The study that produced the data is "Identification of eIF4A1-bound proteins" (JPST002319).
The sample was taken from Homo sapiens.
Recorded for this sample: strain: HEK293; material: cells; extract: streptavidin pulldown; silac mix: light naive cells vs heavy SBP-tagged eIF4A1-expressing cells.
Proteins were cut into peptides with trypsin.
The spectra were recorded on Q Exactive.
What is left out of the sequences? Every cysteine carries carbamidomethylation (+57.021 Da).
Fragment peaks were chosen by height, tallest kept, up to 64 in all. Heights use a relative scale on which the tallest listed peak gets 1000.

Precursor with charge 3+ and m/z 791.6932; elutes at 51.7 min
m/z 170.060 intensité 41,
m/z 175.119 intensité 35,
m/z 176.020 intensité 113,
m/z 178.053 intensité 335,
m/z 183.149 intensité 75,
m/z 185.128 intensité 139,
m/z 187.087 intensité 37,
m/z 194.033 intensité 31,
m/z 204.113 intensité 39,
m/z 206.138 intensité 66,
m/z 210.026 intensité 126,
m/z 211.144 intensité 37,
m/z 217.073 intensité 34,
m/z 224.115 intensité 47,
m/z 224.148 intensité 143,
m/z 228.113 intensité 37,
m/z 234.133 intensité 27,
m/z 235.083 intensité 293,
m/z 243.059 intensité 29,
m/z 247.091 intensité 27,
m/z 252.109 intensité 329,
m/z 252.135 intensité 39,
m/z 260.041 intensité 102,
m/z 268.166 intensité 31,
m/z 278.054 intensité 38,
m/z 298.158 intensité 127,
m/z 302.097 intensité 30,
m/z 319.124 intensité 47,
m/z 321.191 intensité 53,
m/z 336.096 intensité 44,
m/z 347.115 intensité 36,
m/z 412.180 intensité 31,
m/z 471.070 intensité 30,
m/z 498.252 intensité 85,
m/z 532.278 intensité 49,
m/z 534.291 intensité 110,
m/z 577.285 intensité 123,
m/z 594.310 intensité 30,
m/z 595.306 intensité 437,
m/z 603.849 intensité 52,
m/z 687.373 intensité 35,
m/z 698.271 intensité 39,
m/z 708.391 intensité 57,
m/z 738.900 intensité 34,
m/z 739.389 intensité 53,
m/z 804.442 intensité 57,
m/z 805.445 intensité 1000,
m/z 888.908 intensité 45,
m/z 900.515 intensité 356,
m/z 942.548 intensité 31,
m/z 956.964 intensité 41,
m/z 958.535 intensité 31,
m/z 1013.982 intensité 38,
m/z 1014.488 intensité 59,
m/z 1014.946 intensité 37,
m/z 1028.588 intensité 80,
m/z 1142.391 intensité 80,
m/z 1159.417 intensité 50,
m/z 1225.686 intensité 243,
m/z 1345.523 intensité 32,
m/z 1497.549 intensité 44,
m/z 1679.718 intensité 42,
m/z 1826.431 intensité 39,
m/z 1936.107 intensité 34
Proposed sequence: WCDK[Label:13C(6)15N(2)]SDEDDWSK[Label:13C(6)15N(2)]PLPPSER[Label:13C(6)15N(4)] - 90%
Theoretical neutral mass: 2372.0589 Da; Error: -0.5 ppm; Matched intensity: 37%; Taxon: Homo sapiens
Fragment ions:
m/z 185.128: y1
m/z 498.252: y4
m/z 595.306: y5
m/z 298.158: y5++
m/z 708.391: y6
m/z 805.445: y7
m/z 1028.588: y9
m/z 1013.982: y17++
m/z 347.115: b2
m/z 1159.417: b9
m/z 1142.391: b9-NH3
m/z 319.124: a2
m/z 1014.488: y17++ M+1